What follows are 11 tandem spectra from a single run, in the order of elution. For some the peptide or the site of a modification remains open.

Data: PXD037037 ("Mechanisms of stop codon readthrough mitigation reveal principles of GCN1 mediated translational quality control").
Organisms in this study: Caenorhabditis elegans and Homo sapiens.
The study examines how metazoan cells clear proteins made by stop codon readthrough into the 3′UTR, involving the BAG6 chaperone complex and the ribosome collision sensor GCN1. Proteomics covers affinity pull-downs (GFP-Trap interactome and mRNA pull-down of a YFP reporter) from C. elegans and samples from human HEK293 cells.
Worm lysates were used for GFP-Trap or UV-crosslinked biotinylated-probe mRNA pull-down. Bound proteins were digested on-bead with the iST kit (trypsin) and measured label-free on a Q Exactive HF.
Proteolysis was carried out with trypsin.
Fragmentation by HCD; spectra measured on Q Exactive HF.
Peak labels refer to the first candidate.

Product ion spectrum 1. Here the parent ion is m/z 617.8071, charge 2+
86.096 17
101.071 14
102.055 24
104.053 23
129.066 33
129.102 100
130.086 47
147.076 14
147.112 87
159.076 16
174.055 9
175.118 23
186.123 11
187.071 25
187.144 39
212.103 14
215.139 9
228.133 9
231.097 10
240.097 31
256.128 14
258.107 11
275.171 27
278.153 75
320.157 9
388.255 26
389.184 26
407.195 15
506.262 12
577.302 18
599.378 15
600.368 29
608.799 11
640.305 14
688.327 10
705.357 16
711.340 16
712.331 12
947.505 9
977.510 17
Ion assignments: {"147.112": "y1", "278.153": "y2", "407.195": "y3", "506.262": "y4", "577.302": "y5", "705.357": "y6", "977.510": "y8", "258.107": "b2", "129.102": "y1-H2O", "130.086": "y1-NH3", "389.184": "y3-H2O", "688.327": "y6-NH3", "240.097": "b2-H2O", "640.305": "b5-H2O", "711.340": "b6-H2O", "712.331": "b6-NH3", "102.055": "a1", "608.799": "p-H2O 2+", "101.071": "immonium Q", "104.053": "immonium M"}
Proposed sequence: EQSK[Carbamidomethyl]QAVEMK
ID confidence: leaning
Neutral mass: 1233.600 Da

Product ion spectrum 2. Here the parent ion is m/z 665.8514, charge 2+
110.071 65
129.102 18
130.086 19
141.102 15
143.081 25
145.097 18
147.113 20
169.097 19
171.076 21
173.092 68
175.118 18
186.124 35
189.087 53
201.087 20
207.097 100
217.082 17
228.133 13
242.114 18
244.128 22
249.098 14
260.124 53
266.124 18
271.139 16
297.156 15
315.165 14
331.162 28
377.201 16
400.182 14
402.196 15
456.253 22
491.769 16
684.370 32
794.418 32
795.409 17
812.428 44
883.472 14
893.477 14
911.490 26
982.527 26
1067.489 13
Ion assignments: {"207.097": "y2", "201.087": "b2", "400.182": "b4", "684.370": "b6", "812.428": "b8", "911.490": "b9", "456.253": "b9 2+", "982.527": "b10", "491.769": "b10 2+", "189.087": "y2-H2O", "260.124": "y3-H2O", "331.162": "y4-H2O", "402.196": "y5-H2O", "794.418": "b8-H2O", "795.409": "b8-NH3", "893.477": "b9-H2O", "173.092": "a2", "244.128": "a3", "143.081": "int. AA", "228.133": "int. VGA", "271.139": "int. AAQ", "315.165": "int. AAAT"}
Proposed sequence: EAAQK[Carbamidomethyl]VGAVAAATS
ID confidence: leaning
Neutral mass: 1329.688 Da

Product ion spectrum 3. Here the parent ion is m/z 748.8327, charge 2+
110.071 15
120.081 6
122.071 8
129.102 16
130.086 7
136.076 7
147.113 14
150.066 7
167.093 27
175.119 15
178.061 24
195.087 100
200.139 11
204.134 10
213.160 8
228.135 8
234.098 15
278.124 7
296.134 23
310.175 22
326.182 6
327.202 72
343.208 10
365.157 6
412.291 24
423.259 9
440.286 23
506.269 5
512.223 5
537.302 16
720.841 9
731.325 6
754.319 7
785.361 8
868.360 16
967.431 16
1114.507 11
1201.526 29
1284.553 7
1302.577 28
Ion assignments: {"175.119": "y1", "343.208": "y3", "506.269": "y4", "868.360": "y7", "967.431": "y8", "1114.507": "y9", "1201.526": "y10", "1302.577": "y11", "195.087": "b2", "296.134": "b3", "326.182": "y3-NH3", "1284.553": "y11-H2O", "278.124": "b3-H2O", "365.157": "b4-H2O", "512.223": "b5-H2O", "167.093": "a2", "110.071": "immonium H", "120.081": "immonium F", "136.076": "immonium Y"}
Proposed sequence: GHTSFVN[Deamidated]SC[Carbamidomethyl]YPAR
ID confidence: fairly confident
Molecular formula: C64H93N19O21S
Protein's organism: Homo sapiens
Neutral mass: 1495.651 Da
Residues whose order the peaks leave open: G1-H2, N7-C9, P11-A12

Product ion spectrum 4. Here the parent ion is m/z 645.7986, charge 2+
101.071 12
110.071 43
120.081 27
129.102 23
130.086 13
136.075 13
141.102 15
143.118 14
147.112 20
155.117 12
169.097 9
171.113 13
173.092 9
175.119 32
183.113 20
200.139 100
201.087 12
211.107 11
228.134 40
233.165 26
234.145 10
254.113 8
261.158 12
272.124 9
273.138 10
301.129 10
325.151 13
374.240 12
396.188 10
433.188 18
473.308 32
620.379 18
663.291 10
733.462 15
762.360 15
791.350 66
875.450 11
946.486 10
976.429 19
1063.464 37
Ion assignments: {"175.119": "y1", "791.350": "y6", "976.429": "y8", "1063.464": "y9", "228.134": "b2", "211.107": "b2-NH3", "200.139": "a2", "101.071": "immonium Q", "120.081": "immonium F"}
Proposed sequence: NLSGQPN[Deamidated]FPC[Carbamidomethyl]R
ID confidence: doubtful
Neutral mass: 1289.583 Da

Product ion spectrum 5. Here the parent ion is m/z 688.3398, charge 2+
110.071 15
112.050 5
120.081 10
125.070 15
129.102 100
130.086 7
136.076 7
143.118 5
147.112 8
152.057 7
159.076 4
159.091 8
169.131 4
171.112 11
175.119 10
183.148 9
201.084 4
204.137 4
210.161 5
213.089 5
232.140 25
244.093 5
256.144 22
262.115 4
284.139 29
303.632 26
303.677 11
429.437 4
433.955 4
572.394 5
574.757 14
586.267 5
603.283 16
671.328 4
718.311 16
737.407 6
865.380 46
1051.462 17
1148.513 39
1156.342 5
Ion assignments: {"175.119": "y1", "232.140": "y2", "603.283": "y5", "718.311": "y6", "865.380": "y7", "1051.462": "y8", "1148.513": "y9", "574.757": "y9 2+", "210.161": "b2-H2O", "120.081": "immonium F", "159.091": "immonium W"}
Proposed sequence: KVPWFDQQN[Deamidated]GR
ID confidence: fairly confident
Not ruled out: KVPWFDQQ[Deamidated]NGR (doubtful)
Molecular formula: C62H90N18O18
Protein's organism: Homo sapiens
Neutral mass: 1374.665 Da
Residues whose order the peaks leave open: K1-V2, Q7-N9

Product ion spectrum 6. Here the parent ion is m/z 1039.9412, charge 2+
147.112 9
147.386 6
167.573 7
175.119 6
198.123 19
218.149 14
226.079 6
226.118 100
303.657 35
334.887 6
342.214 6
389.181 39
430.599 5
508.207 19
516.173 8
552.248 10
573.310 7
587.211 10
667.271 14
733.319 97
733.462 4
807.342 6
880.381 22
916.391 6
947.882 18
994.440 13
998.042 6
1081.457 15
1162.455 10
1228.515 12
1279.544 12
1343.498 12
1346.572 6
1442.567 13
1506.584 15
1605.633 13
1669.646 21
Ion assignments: {"147.112": "y1", "218.149": "y2", "733.319": "y6", "880.381": "y7", "994.440": "y8", "1081.457": "y9", "1506.584": "y12", "1669.646": "y13", "947.882": "y15 2+", "573.310": "b5", "1346.572": "b11", "198.123": "int. PQ-CO", "226.118": "int. PQ", "389.181": "int. PQY", "516.173": "int. PQ[Deamidated]C[Carbamidomethyl]E", "552.248": "int. PQYY", "587.211": "int. PQ[Deamidated]C[Carbamidomethyl]EA", "667.271": "int. PQYYD"}
Proposed sequence: IAPQYYDM[Oxidation]SNFPQ[Deamidated]C[Carbamidomethyl]EAK
ID confidence: tentative
Neutral mass: 2077.868 Da

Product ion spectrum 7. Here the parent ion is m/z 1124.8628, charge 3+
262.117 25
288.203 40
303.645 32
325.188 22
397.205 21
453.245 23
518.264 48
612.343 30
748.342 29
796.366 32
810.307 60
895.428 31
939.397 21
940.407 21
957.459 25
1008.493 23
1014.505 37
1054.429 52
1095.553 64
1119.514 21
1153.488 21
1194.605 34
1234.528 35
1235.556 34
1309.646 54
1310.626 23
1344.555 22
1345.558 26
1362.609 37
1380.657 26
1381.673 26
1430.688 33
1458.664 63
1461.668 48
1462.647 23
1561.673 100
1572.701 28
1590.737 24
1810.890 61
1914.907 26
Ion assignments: {"288.203": "y2", "518.264": "y4", "748.342": "y6", "1119.514": "y9", "1234.528": "y10", "1362.609": "y11", "1461.668": "y12", "957.459": "y16 2+", "1430.688": "y24 2+", "612.343": "b5", "1014.505": "b8", "1345.558": "y11-NH3", "1572.701": "y13-NH3", "1235.556": "y21-H2O 2+", "1590.737": "b27-H2O 2+", "325.188": "int. PQV", "453.245": "int. PQVQ"}
Proposed sequence: ERNLVSWESQTQ[Deamidated]PQVQVQDEEITEDDLR
ID confidence: doubtful
Not ruled out: ERNLVSWESQ[Deamidated]TQPQVQVQDEEITEDDLR (doubtful); ERNLVSWESQTQPQVQVQDEEITEDDLR isolated at M+1 (doubtful); ERNLVSWESQTQPQVQ[Deamidated]VQDEEITEDDLR (doubtful)
Protein's organism: Homo sapiens
Neutral mass: 3371.567 Da

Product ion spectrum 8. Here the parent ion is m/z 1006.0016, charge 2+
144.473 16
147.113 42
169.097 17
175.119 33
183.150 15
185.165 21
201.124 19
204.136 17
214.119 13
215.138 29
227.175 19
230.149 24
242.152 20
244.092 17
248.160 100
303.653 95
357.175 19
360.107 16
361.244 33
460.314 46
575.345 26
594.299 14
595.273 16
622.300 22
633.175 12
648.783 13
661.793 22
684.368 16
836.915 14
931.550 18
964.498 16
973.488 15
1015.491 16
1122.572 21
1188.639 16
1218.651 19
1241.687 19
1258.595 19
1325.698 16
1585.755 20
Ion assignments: {"147.113": "y1", "248.160": "y2", "361.244": "y3", "460.314": "y4", "575.345": "y5", "931.550": "y9", "1241.687": "y11", "242.152": "b2", "357.175": "b3", "622.300": "b5", "661.793": "b11 2+", "230.149": "y2-H2O", "1258.595": "b11-CH4SO", "594.299": "a5", "215.138": "int. IT", "244.092": "int. QD"}
Proposed sequence: LQDQHM[Oxidation]FYSGVIDVITK isolated at M+1
ID confidence: confident
Molecular formula: C90H140N22O28S
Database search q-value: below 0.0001
Protein's organism: Homo sapiens
Neutral mass: 2009.989 Da (M+1 peak)
Residues whose order the peaks leave open: L1-Q2, Q4-H5, F7-Y8, S9-V11

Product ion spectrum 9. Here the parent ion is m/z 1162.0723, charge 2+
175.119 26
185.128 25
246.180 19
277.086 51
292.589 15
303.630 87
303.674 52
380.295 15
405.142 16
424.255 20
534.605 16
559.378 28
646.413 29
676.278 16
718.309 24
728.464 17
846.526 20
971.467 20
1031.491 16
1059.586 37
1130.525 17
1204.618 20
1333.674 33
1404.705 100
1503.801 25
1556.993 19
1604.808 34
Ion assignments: {"246.180": "y2", "559.378": "y5", "646.413": "y6", "846.526": "y8", "1333.674": "y12", "1404.705": "y13", "1503.801": "y14", "1604.808": "y15", "185.128": "b2", "718.309": "b6", "971.467": "b9-H2O", "277.086": "int. EM[Oxidation]", "405.142": "int. M[Oxidation]EQ"}
Proposed sequence: LAEM[Oxidation]EQTVAEQDDSLSSLLVK isolated at M+1
ID confidence: fairly confident
Molecular formula: C97H164N24O39S
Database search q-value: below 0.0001
Protein's organism: Homo sapiens
Neutral mass: 2322.130 Da (M+1 peak)
Residues whose order the peaks leave open: L1-A2, E3-Q6, E10-D13, S14-L15, S17-L19, V20-K21

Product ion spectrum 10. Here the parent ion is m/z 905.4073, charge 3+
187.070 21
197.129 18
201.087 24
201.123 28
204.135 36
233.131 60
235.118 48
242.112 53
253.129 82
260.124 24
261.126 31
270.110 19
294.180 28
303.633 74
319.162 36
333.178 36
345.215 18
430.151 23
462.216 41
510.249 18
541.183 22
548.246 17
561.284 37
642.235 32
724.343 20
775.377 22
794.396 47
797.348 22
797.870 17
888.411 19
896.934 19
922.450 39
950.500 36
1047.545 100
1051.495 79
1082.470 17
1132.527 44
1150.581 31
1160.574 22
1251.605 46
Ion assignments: {"294.180": "y2", "510.249": "y4", "794.396": "y7", "950.500": "y9", "1047.545": "y10", "261.126": "b2", "197.129": "b2-CH4SO", "233.131": "a2"}
Proposed sequence: M[Oxidation]LGSC[Carbamidomethyl]VSHATFDDDLPGVGNLSEFK isolated at M+2
ID confidence: fairly confident
Molecular formula: C116H178N30O41S2
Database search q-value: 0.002
Protein's organism: Homo sapiens
Neutral mass: 2713.200 Da (M+2 peak)
Residues whose order the peaks leave open: M1-L2, G3-L15, G17-V18, G19-L21, S22-E23, F24-K25

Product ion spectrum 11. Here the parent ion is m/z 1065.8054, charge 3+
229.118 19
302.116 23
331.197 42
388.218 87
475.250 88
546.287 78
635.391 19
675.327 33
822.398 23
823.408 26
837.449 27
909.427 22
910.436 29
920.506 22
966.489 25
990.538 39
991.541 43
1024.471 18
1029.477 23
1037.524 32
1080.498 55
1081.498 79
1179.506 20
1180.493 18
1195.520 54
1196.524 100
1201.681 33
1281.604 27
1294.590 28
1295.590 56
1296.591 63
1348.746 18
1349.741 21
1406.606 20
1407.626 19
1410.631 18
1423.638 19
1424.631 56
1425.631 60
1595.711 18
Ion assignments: {"822.398": "y7", "909.427": "y8", "1179.506": "y19 2+", "1423.638": "y23 2+", "1406.606": "b24 2+", "823.408": "y7 13C", "910.436": "y8 13C"}
Proposed sequence: DGSSC[Carbamidomethyl]LKSMEYFDPHTNKWSLC[Carbamidomethyl]APM[Oxidation]SK isolated at M+3
ID confidence: tentative
Not ruled out: FSKTVEPM[Oxidation]TMIAC[Carbamidomethyl]LC[Carbamidomethyl]EDEHQIAEFHR (doubtful)
Neutral mass: 3194.394 Da (M+3 peak)